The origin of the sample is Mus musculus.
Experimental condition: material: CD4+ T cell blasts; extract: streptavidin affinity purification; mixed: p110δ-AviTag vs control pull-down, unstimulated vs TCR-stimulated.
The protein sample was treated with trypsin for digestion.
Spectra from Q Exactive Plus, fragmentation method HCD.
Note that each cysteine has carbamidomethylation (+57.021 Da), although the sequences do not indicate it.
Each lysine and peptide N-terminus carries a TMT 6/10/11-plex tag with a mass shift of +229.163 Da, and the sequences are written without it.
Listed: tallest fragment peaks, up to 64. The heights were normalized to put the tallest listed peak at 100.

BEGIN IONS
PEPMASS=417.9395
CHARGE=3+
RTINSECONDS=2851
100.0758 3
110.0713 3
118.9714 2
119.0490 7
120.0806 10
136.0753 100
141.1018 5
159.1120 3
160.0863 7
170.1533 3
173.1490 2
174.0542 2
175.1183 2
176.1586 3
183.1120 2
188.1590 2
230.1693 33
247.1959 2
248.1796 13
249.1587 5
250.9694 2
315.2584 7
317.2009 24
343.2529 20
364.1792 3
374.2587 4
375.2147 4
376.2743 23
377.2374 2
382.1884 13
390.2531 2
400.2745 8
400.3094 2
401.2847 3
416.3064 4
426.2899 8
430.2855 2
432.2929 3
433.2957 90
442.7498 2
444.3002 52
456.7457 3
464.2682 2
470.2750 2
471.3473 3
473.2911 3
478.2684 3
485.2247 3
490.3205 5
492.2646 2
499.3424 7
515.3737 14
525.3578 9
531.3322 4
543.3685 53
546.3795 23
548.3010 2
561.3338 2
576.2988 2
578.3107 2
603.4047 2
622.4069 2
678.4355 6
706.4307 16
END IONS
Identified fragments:
- y1, 376.2743
- y2, 433.2957
- y3, 546.3795
- b1, 343.2529
- b2, 444.3002
- b3, 543.3685
- b4, 706.4307
- b2-H2O, 426.2899
- b3-H2O, 525.3578
- a1, 315.2584
- a2, 416.3064
- a3, 515.3737
- a4, 678.4355
- immonium Y, 136.0753
- cleaved tag, 230.1693
Best match: LTVYLGK
Estimated probability: 0.98
Other candidates: none found
Calculated monoisotopic mass: 1250.8004 Da | Backbone bonds with an ion: 6 of 6 | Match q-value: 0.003 | Order taken from the database: none